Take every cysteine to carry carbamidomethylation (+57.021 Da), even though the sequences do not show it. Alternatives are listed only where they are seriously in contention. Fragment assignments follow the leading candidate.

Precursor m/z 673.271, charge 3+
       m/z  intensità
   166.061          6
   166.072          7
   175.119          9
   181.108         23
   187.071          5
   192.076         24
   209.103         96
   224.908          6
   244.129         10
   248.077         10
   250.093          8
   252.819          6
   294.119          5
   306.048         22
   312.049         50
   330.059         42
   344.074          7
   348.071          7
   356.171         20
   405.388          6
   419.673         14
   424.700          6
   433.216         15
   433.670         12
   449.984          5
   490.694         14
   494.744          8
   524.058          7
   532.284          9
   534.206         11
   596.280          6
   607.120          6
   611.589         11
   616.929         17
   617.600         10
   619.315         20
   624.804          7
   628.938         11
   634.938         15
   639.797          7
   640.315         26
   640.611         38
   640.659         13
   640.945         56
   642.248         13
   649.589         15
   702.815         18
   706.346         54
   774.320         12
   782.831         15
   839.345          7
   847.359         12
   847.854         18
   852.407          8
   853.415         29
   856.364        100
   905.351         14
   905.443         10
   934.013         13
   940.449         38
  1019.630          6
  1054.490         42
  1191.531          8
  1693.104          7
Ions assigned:
ion	m/z
y16-H3PO4++	856.364
b2	209.103
prec-H3PO4+++ isotope	640.945
y7	706.346
y10	1054.490
y9	940.449
prec-H3PO4+++	640.611
y8	853.415
a2	181.108
b3	356.171
y6	619.315
y14-H3PO4++	702.815
y15-H3PO4++	782.831
y4	433.216
y17+++	649.589
b9-H3PO4++	490.694
y16++	905.351
b6-H3PO4	642.248
b8-H3PO4++	433.670
b10-H3PO4++	534.206
int VSG	244.129
y1	175.119
y5	532.284
y12++	639.797
y11++	596.280
Call: AHFCGS[Phospho]SHNSFSSVSGNR
Confidence: 90%
Competing matches: AHFCGSS[Phospho]HNSFSSVSGNR [10%]
Modified residues: phosphorylation on S6 | Elemental formula: C79H117N28O31PS | Calculated mass: 2016.7898 Da | Matched intensity: 59% | Cleavages seen: 13 of 17 | Order not shown by the fragments: C4-S6, S15-N17

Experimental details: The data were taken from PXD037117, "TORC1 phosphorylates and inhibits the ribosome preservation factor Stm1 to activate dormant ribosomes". Species in the dataset: Saccharomyces cerevisiae and Homo sapiens. Sample details: extract: phosphopeptides (Fe(III)-IMAC enrichment). The peptides were measured on Orbitrap Fusion Lumos.